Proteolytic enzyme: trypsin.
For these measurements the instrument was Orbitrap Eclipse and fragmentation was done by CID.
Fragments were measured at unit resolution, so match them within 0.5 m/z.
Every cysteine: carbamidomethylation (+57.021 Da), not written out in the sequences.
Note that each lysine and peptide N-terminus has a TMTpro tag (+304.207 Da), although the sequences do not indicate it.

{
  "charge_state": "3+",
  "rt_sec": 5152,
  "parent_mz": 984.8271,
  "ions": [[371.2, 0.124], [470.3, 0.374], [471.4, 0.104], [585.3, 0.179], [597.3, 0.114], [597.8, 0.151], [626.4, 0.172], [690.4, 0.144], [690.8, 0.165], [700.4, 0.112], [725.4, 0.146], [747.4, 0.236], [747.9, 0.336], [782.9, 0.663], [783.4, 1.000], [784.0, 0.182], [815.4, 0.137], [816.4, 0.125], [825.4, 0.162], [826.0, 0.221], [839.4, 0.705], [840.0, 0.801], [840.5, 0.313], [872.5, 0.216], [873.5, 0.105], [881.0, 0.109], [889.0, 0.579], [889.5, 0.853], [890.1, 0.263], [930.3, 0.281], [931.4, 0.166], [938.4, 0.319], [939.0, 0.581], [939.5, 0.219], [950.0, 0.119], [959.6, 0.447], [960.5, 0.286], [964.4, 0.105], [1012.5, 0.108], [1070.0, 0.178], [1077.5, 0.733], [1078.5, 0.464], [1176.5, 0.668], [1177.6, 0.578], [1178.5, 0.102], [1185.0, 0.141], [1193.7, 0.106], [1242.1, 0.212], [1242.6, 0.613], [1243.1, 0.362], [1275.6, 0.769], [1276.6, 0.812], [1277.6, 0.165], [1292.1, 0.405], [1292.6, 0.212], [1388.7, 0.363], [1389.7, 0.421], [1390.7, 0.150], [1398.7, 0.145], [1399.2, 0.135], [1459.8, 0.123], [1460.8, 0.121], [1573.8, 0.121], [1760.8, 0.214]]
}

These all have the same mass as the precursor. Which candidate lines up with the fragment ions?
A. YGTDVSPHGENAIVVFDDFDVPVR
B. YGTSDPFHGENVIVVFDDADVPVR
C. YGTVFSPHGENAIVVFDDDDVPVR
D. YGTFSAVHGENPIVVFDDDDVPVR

Candidate C. Matched ions (b and y): 11 for A, 11 for B, 31 for C and 23 for D.

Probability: 99%
Annotated peaks: y3 at 371.2; y4 at 470.3; y5 at 585.3; y6 at 700.4; y7 at 815.4; y8 at 930.3; y9 at 1077.5; y10 at 1176.5; y11 at 1275.6; y12 at 1388.7; y13 at 1459.8; y14 at 1573.8; y23^2 at 1243.1; b3 at 626.4; b4 at 725.4; b5 at 872.5; b6 at 959.6; b8 at 1193.7; b8^2 at 597.3; b10^2 at 690.8; b11^2 at 747.4; b12^2 at 782.9; b13^2 at 839.4; b14^2 at 889.0; b15^2 at 939.0; b16^2 at 1012.5; b17^2 at 1070.0; b19^2 at 1185.0; b20^2 at 1242.1; b21^2 at 1292.1; b23^2 at 1389.7; y4 iso1 at 471.4; b5 iso1 at 873.5; y8 iso1 at 931.4; b6 iso1 at 960.5; y9 iso1 at 1078.5; y10 iso1 at 1177.6; y13 iso1 at 1460.8